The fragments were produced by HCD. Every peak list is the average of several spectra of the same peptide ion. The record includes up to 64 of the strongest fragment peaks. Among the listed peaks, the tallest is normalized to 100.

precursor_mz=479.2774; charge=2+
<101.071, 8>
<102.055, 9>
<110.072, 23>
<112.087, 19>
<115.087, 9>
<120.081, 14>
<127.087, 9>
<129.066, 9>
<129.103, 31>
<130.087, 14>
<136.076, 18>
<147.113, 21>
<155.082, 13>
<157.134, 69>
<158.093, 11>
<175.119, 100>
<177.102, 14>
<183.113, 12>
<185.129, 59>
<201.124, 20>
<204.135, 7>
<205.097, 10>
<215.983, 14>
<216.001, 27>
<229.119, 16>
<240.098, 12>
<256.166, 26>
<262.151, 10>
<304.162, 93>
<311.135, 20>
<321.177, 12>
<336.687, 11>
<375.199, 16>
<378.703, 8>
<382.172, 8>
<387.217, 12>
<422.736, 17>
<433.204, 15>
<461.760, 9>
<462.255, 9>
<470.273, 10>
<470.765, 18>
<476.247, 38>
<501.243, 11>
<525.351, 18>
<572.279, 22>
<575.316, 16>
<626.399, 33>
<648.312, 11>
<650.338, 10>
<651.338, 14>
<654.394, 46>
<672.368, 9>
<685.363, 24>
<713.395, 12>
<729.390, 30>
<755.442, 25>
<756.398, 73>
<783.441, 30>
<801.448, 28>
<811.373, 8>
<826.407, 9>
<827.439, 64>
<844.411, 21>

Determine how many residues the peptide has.
Its length is 8 residues.

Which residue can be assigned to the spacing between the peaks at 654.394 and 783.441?
Between the peaks lies a gap of 129.047, matching glutamate (E), for which the residue mass is 129.043.

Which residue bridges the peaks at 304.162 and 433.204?
The spacing of 129.042 matches glutamate (E), whose residue mass is 129.043.

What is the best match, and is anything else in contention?
LAAIREER - 0.99

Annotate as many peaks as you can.
m/z 102.055: Imm-E
m/z 112.087: Imm-R-NH3
m/z 157.134: a2
m/z 158.093: y1-NH3
m/z 175.119: y1
m/z 185.129: b2
m/z 256.166: b3
m/z 304.162: y2
m/z 378.703: y6-NH3++
m/z 387.217: y6++
m/z 422.736: y7++
m/z 433.204: y3
m/z 470.273: parent-H2O++
m/z 470.765: parent-NH3++
m/z 525.351: b5
m/z 572.279: y4-NH3
m/z 626.399: a6
m/z 654.394: b6
m/z 685.363: y5-NH3
m/z 755.442: a7
m/z 756.398: y6-NH3
m/z 783.441: b7
m/z 827.439: y7-NH3